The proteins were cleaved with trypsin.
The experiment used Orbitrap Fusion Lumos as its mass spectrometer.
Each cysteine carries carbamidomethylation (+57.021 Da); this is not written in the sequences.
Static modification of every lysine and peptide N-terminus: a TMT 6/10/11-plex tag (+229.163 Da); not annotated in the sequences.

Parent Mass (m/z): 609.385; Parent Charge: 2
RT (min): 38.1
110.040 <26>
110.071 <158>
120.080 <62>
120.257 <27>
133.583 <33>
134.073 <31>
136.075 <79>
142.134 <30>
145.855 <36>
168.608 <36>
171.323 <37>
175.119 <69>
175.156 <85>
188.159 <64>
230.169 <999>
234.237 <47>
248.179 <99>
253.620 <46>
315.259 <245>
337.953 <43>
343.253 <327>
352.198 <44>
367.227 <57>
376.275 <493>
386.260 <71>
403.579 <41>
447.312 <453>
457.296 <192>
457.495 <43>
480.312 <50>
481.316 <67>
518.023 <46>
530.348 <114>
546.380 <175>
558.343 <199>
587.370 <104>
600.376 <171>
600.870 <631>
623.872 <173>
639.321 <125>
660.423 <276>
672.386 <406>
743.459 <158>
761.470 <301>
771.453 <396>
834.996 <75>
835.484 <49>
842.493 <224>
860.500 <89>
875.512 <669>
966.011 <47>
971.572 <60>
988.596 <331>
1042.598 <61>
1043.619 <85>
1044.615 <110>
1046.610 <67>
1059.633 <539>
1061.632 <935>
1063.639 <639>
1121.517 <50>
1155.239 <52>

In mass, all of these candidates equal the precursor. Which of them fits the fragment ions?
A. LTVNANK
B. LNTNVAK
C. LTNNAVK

B
Matched b and y fragment ions: 4 for A, 12 for B and 8 for C.

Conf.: 0.99
Explained peaks: 230.169 [tag ion]; 315.259 [a1]; 343.253 [b1]; 376.275 [y1]; 447.312 [y2]; 457.296 [b2]; 530.348 [a3]; 546.380 [y3]; 558.343 [b3]; 600.376 [parent-H2O++]; 600.870 [parent-NH3++]; 660.423 [y4]; 672.386 [b4]; 743.459 [y5-H2O]; 761.470 [y5]; 771.453 [b5]; 842.493 [b6]; 875.512 [y6]